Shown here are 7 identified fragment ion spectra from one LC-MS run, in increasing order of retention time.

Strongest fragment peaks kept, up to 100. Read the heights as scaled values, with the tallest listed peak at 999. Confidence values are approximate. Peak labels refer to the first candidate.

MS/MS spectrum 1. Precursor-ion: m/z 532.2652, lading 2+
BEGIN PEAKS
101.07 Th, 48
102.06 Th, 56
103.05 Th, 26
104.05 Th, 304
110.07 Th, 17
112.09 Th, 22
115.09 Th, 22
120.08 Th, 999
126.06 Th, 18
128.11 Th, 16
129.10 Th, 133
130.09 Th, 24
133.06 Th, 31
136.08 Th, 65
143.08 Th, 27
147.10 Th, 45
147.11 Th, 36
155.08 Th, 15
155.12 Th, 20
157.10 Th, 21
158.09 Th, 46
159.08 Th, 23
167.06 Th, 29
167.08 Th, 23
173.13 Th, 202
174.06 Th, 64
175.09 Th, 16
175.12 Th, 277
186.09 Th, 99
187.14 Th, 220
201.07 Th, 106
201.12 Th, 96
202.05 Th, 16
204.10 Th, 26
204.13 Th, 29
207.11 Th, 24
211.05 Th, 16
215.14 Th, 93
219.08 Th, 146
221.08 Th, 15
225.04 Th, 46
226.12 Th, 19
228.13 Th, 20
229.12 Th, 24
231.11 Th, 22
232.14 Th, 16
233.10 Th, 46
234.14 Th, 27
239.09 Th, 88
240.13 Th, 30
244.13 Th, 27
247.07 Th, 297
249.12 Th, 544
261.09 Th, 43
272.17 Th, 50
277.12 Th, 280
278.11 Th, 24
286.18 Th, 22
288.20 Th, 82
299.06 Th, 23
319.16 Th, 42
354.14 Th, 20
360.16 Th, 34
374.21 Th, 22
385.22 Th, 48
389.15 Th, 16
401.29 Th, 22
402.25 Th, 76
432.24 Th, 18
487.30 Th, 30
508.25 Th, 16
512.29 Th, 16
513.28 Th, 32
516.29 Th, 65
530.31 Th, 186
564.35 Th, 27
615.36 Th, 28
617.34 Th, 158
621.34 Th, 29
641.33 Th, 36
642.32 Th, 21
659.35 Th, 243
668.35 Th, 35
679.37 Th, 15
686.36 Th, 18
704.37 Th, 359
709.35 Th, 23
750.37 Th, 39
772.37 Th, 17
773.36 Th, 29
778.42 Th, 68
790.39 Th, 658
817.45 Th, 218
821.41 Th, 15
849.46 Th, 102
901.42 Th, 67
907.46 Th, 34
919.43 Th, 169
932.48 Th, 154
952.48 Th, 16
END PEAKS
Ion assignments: 175.12: y1 +R; 288.20: y2 +L; 402.25: y3 +N; 516.29: y4 +N; 617.34: y5 +T; 704.37: y6 +S; 817.45: y7 +L; 932.48: y8 +D; 247.07: b2 +MD; 360.16: b3 +L; 158.09: y1-NH3; 385.22: y3-NH3; 686.36: y6-H2O; 219.08: a2; 104.05: immonium M; 112.09: immonium R-NH3
Candidate sequences:
1) MDLSTNNLR (confidence 99%)
Probably co-isolated: TLAYQLAQR [z=2] - 215.14: b2; 286.18: b3; 374.21: y3; 487.30: y4; 615.36: y5; 778.42: y6; 849.46: y7

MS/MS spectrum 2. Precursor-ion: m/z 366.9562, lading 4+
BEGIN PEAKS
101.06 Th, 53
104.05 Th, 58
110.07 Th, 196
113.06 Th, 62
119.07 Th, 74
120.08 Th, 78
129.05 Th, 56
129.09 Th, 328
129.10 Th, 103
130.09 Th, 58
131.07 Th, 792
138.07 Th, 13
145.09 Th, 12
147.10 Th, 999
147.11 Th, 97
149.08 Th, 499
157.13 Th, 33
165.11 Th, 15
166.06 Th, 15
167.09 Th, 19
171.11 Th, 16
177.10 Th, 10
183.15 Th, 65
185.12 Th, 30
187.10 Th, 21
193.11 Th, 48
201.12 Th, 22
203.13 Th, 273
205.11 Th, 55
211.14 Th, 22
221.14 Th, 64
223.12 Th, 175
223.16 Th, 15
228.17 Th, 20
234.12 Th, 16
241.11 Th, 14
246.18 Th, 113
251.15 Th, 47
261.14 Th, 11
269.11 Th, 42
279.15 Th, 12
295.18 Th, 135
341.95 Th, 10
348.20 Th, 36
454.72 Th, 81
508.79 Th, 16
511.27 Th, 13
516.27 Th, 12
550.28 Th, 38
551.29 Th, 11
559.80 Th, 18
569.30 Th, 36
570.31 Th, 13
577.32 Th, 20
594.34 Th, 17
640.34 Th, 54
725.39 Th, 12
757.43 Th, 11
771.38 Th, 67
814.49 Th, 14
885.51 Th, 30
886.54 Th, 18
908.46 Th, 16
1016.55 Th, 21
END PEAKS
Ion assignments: 147.11: y1 +K; 246.18: y2 +V; 814.49: y7; 885.51: y8 +A; 1016.55: y9 +M; 508.79: y9(2+); 577.32: y10(2+) +H; 129.10: y1-H2O; 130.09: y1-NH3; 228.17: y2-H2O; 171.11: a2; 104.05: immonium M; 110.07: immonium H
Candidate sequences:
1) TPLHMASLRPDVK (confidence 90%)

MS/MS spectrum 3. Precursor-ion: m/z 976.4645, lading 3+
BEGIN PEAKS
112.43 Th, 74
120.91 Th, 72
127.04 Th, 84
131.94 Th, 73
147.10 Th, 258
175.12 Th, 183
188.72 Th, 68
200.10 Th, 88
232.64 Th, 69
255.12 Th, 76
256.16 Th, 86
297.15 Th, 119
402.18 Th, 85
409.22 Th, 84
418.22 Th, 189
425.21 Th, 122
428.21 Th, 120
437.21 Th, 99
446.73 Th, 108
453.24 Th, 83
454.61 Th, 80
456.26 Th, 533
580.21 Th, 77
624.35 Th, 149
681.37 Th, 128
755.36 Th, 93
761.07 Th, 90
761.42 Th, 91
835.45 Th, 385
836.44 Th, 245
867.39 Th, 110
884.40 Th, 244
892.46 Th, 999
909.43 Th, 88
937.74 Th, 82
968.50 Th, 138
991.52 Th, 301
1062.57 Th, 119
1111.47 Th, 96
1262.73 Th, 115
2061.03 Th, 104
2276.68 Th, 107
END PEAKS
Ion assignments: 175.12: y1 +R; 456.26: y4 +PPS; 624.35: y6 +PA; 681.37: y7 +G; 835.45: y9 +PG; 418.22: y9(2+); 892.46: y10 +G; 446.73: y10(2+); 991.52: y11 +V; 1062.57: y12 +A; 909.43: y19(2+); 428.21: b5; 755.36: b8 +QAQ; 884.40: b9 +E; 409.22: y9-H2O(2+); 867.39: b9-NH3; 200.10: internal QA; 297.15: internal PAQ; 425.21: internal PAQQ
Candidate sequences:
1) AGGLEQAQEPEPAQQSDEAVGPGGPAPPSR (confidence 90%)

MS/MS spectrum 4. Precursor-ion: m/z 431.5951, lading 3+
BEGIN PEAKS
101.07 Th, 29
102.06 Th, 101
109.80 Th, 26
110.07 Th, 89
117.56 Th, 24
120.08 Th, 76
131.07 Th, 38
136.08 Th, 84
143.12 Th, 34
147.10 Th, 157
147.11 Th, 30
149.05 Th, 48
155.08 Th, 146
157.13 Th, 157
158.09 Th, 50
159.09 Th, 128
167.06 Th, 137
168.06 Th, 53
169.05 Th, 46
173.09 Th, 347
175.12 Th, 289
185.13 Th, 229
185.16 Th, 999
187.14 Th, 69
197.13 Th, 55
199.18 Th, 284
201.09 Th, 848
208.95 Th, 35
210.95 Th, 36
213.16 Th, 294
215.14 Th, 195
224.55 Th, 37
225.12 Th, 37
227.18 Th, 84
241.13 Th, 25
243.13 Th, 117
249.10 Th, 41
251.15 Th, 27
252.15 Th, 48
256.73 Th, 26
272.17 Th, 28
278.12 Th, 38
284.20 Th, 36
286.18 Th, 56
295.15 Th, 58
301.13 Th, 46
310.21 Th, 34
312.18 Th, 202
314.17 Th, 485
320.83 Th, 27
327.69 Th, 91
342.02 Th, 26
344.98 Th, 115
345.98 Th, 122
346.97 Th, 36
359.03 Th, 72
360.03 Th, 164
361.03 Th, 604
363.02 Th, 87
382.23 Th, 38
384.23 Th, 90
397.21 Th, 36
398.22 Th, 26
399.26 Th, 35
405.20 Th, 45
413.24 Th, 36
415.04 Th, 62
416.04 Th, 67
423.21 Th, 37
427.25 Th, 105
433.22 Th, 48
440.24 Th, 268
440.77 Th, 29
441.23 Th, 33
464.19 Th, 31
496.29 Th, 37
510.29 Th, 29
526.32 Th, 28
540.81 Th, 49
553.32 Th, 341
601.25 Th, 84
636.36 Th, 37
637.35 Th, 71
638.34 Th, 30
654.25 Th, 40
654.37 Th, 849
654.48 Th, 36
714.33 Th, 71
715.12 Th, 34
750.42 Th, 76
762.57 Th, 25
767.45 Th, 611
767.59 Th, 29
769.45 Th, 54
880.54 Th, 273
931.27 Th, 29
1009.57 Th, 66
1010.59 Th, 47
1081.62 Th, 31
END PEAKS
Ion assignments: 175.12: y1 +R; 312.18: y2 +H; 440.24: y3 +Q; 553.32: y4 +L; 654.37: y5 +T; 327.69: y5(2+); 767.45: y6 +L; 384.23: y6(2+); 880.54: y7 +L; 440.77: y7(2+); 540.81: y9(2+) +AE; 213.16: b2 +VL; 284.20: b3 +A; 413.24: b4 +E; 158.09: y1-NH3; 295.15: y2-NH3; 423.21: y3-NH3; 636.36: y5-H2O; 750.42: y6-NH3; 496.29: y8-H2O(2+); 185.16: a2; 157.13: internal LA-CO; 173.09: internal AE-CO; 185.13: internal LA; 187.14: internal LT-CO; 197.13: internal LT-H2O; 199.18: internal LL-CO; 201.09: internal AE; 215.14: internal LT; 225.12: internal EL-H2O; 227.18: internal LL; 243.13: internal EL; 314.17: internal LAE; 427.25: internal LAEL; 101.07: immonium Q; 102.06: immonium E; 110.07: immonium H
Candidate sequences:
1) VLAELLTLQHR (confidence 99%)

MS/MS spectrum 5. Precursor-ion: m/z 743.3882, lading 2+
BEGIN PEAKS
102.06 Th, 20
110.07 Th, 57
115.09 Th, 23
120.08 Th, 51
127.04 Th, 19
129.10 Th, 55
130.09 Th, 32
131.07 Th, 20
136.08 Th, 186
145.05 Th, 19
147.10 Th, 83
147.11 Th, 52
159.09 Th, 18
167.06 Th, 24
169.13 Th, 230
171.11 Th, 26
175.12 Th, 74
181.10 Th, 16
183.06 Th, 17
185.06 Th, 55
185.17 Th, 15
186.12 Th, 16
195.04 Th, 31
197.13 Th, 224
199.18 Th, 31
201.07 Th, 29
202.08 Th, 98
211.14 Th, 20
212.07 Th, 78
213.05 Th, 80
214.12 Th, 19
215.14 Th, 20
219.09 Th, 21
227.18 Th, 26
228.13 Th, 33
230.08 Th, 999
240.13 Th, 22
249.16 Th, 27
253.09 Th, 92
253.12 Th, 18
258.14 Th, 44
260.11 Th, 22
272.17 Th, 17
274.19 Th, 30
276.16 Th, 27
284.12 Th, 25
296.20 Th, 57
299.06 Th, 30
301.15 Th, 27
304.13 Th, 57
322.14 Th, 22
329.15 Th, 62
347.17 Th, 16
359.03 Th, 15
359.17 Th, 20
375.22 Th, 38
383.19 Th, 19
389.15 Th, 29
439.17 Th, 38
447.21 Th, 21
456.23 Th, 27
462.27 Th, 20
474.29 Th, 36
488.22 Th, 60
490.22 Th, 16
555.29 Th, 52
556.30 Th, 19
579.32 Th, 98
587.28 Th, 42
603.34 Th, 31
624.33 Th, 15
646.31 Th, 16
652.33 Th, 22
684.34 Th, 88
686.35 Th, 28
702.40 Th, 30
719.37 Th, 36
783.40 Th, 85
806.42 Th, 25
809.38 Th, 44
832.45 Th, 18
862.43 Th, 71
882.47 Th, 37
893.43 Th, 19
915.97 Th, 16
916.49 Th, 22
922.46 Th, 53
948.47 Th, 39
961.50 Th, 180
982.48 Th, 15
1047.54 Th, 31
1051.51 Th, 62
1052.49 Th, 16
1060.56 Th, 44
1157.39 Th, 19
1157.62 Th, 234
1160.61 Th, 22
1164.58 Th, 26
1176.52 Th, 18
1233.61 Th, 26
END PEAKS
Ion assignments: 147.11: y1 +K; 276.16: y2 +E; 375.22: y3 +V; 474.29: y4 +V; 603.34: y5 +E; 702.40: y6 +V; 862.43: y7 +C[Carbamidomethyl]; 961.50: y8 +V; 1060.56: y9 +V; 1157.62: y10 +P; 579.32: y10(2+); 230.08: b2 +DN; 329.15: b3 +V; 624.33: b6 +PVV; 129.10: y1-H2O; 130.09: y1-NH3; 258.14: y2-H2O; 212.07: b2-H2O; 213.05: b2-NH3; 202.08: a2; 301.15: a3; 169.13: internal VP-CO; 186.12: internal NV-CO; 197.13: internal VP; 214.12: internal NV; 260.11: internal VC[Carbamidomethyl]; 296.20: internal VPV; 359.17: internal VVC[Carbamidomethyl]; 389.15: internal C[Carbamidomethyl]VE; 456.23: internal PVVC[Carbamidomethyl]; 488.22: internal VC[Carbamidomethyl]VE; 684.34: internal PVVC[Carbamidomethyl]VE; 102.06: immonium E
Candidate sequences:
1) DNVPVVC[Carbamidomethyl]VEVVEK (confidence 99%)

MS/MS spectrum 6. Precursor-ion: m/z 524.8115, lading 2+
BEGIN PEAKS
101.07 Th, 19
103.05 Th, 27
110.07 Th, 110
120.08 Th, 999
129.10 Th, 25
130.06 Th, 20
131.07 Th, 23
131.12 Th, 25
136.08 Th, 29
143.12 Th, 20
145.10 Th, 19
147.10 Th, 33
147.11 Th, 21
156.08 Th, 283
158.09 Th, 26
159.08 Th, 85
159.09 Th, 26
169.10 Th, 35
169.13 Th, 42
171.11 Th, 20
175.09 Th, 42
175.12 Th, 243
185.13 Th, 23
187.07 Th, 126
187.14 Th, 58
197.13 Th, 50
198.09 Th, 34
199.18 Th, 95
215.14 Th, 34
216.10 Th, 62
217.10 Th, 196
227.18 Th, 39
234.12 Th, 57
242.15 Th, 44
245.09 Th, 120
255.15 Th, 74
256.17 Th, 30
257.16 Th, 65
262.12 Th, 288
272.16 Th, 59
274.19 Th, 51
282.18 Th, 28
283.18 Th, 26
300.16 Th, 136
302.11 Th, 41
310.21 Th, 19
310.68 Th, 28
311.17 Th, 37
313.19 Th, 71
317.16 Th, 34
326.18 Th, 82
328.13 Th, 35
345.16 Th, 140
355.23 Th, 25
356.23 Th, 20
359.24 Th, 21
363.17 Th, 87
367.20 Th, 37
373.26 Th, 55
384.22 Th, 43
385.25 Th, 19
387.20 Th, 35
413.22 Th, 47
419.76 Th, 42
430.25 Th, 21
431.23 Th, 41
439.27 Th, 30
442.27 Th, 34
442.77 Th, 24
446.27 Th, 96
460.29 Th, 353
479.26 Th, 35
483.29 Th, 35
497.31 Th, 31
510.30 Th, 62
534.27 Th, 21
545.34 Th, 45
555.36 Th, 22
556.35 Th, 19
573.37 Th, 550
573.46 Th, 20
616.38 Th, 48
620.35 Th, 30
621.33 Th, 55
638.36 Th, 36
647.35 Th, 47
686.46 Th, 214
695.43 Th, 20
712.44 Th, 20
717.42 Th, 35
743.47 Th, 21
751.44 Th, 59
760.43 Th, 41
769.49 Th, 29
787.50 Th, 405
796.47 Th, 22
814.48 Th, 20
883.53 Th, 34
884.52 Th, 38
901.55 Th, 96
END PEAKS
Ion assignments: 175.12: y1 +R; 274.19: y2 +V; 373.26: y3 +V; 460.29: y4 +S; 573.37: y5 +L; 686.46: y6 +L; 787.50: y7 +T; 901.55: y8 +N; 262.12: b2 +FN; 363.17: b3 +T; 158.09: y1-NH3; 257.16: y2-NH3; 356.23: y3-NH3; 555.36: y5-H2O; 556.35: y5-NH3; 769.49: y7-H2O; 385.25: y7-H2O(2+); 883.53: y8-H2O; 884.52: y8-NH3; 442.77: y8-NH3(2+); 245.09: b2-NH3; 345.16: b3-H2O; 234.12: a2; 187.14: internal TL-CO; 197.13: internal TL-H2O; 198.09: internal NT-H2O; 199.18: internal LL-CO; 215.14: internal TL; 216.10: internal NT; 227.18: internal LL; 120.08: immonium F
Candidate sequences:
1) FNTLLSVVR (confidence 99%)

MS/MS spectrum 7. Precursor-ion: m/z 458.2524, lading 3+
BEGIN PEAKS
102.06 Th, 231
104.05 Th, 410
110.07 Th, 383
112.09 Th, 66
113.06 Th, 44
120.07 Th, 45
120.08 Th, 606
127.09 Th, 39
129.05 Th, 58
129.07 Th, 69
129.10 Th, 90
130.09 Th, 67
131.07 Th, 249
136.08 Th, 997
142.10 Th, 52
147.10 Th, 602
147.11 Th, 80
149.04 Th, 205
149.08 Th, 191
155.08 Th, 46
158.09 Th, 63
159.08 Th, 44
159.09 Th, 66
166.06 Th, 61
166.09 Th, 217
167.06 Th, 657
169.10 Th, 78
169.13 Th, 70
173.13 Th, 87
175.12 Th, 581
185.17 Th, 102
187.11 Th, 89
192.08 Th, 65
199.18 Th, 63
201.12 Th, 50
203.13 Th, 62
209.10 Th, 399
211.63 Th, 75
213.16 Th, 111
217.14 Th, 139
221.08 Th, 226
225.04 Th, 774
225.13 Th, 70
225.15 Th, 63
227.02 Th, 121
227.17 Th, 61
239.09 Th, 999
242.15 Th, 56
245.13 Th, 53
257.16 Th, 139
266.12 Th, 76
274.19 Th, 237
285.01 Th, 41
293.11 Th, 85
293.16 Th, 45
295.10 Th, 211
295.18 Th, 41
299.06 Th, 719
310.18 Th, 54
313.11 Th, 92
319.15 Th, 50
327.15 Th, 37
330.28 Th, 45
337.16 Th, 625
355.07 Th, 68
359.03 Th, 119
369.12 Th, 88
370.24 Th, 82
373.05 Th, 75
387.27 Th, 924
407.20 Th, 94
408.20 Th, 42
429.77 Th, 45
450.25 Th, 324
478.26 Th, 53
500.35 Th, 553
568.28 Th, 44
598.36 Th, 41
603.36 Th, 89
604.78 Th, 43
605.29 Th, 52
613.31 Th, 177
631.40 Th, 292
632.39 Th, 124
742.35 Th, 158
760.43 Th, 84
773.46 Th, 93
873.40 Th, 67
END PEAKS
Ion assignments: 175.12: y1 +R; 274.19: y2 +V; 387.27: y3 +L; 500.35: y4 +I; 631.40: y5 +M; 760.43: y6 +E; 209.10: b2 +AH; 337.16: b3 +Q; 450.25: b4 +L; 613.31: b5 +Y; 742.35: b6 +E; 873.40: b7 +M; 158.09: y1-NH3; 257.16: y2-NH3; 370.24: y3-NH3; 319.15: b3-H2O; 185.17: internal LV-CO; 199.18: internal IL-CO; 213.16: internal LV; 217.14: internal MI-CO; 227.17: internal IL; 242.15: internal QL; 245.13: internal MI; 266.12: internal HQ; 293.11: internal YE; 102.06: immonium E; 104.05: immonium M; 110.07: immonium H; 112.09: immonium R-NH3; 136.08: immonium Y
Candidate sequences:
1) AHQLYEMILVR (confidence 99%)

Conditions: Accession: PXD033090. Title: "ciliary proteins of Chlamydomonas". The sample under study is from Chlamydomonas reinhardtii. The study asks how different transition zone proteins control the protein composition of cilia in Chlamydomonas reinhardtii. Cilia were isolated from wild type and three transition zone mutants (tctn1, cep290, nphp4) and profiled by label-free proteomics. Cilia isolated by pH shock deciliation and sucrose gradient; RIPA lysis, acetone precipitation, reduction/alkylation, trypsin digestion in SDC; nano-LC C18 (EASY-nLC1200) on Q Exactive HF-X, DDA top 20 HCD; label-free quantification. Conditions of this sample: strain: 21gr (CC-1690, mt+); genotype: wild type; material: cilia. The sample was digested using trypsin. Fragmentation: HCD.